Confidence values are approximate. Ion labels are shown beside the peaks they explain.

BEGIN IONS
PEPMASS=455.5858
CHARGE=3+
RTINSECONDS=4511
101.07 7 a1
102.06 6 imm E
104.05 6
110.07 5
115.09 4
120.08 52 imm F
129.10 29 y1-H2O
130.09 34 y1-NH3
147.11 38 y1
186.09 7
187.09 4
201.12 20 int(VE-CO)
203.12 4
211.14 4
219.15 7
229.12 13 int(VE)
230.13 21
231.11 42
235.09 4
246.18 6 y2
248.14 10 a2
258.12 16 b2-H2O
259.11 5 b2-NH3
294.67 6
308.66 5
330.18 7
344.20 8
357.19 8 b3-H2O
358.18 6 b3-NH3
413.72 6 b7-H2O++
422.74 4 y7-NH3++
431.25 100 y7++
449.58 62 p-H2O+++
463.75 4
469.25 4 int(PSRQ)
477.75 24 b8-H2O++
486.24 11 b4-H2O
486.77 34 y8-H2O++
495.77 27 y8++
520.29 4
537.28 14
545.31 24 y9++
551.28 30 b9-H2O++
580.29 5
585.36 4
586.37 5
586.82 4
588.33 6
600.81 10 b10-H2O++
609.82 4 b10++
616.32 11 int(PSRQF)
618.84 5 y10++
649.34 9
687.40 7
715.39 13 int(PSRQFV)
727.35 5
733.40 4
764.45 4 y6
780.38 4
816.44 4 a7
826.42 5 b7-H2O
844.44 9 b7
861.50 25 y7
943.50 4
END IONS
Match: QFVEPSRQFVK
Match confidence: 0.99
Molecular formula: C63H97N17O17
Monoisotopic mass: 1363.7248 Da
Precursor error: +7.9 ppm
Explained intensity: 76%
Bond coverage: 8 of 10
Source protein: Protein transport protein Sec61 subunit gamma (SEC61G, P60059)
Species: Homo sapiens
Measured neutral mass: 1363.736 Da

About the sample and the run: This sample is of Homo sapiens origin. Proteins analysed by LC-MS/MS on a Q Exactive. The sample: method: Q Exactive, LC-MS/MS. Precursor fragmentation: HCD.